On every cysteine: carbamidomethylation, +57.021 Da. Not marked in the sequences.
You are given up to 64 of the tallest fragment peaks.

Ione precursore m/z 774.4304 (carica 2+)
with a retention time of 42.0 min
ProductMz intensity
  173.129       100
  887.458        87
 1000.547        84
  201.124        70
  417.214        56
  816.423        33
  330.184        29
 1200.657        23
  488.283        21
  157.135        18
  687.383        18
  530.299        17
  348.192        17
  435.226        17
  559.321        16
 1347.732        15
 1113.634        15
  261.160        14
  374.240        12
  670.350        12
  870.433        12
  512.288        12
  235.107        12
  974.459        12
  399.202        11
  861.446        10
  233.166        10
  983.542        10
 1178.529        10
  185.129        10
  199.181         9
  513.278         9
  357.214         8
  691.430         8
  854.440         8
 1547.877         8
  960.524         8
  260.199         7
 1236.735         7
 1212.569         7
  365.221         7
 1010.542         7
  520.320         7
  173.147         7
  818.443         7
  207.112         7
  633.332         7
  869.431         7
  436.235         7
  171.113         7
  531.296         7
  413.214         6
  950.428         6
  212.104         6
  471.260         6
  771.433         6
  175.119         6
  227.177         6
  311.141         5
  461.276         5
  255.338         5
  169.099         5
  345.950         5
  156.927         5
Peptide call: SIFSILAEQANNLK
Estimated confidence: 0.99
PTMs: none
Theoretical neutral mass: 1546.8355 Da
Mass error: +6.9 ppm
Intensity explained: 76%
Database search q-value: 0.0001
Order not shown by the fragments: S1-I2, L13-K14
Fragment assignments:
157.135  int LA-28
173.129  a2
185.129  int LA
199.181  int IL-28
201.124  b2
207.112  int FS-28
227.177  int IL
233.166  int IF-28
235.107  int FS
260.199  y2
261.160  int IF
330.184  b3-18
348.192  b3
357.214  y3-17
374.240  y3
413.214  int ANNL
417.214  b4-18
435.226  b4
461.276  int IFSI
471.260  y4-17
488.283  y4
530.299  b5-18
559.321  y5
670.350  y6-17
687.383  y6
816.423  y7
870.433  y8-17
887.458  y8
1000.547  y9
1113.634  y10
1200.657  y11
1347.732  y12

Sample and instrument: Recorded for this sample: organism: Plasmodium falciparum; strain: NF54; extract: streptavidin pull-down of biotinylated proteins; method: nanoLC-MS/MS Orbitrap Exploris 480 DDA positive mode. The digestion used trypsin. Fragmented by HCD.